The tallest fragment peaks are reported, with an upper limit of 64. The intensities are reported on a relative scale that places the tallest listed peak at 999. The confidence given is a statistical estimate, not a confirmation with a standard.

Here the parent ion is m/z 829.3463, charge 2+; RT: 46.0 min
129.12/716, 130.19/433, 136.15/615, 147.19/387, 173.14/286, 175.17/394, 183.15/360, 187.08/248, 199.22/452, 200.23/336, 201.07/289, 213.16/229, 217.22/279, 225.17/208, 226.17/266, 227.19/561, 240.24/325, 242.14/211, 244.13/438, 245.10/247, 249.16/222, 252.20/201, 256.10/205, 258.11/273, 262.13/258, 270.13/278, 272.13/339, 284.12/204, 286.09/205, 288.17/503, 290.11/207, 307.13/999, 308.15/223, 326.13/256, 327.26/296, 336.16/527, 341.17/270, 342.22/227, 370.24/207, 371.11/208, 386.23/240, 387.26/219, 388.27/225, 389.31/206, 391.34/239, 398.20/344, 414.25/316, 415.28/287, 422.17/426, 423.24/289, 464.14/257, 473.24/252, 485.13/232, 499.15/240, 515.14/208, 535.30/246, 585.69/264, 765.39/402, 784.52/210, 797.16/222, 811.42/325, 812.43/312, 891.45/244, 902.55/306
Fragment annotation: y1-H2O 129.12; y1 147.19; b2 217.22; b3-H2O 270.13; b3 288.17; y2 307.13; a4 388.27; b4-H2O 398.20; y3 422.17; y4 535.30; y6 811.42
Suggested sequence: ESAQC(+57.02)VGDEFLN(+0.98)C(+57.02)K
Assignment confidence: secure, 99%
PTMs: carbamidomethylation on C5, deamidation on N12 and carbamidomethylation on C13
Formula: C67H104N18O27S2
Mass error: +1.3 ppm
Matched intensity: 24%
Bond coverage: 7 of 13
Protein match: Sorting nexin-8 (SNX8, Q9Y5X2)
Protein's organism: Homo sapiens
Neutral mass: 1656.678 Da
Order taken from the database: E1-S2, Q4-D8, E9-F10

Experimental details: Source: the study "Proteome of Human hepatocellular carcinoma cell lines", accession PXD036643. The sample was taken from Homo sapiens. The digesting enzyme was trypsin. Instrument used: Q Exactive HF. Fragmentation used: HCD. Expect fragment mass errors of up to 0.5 m/z.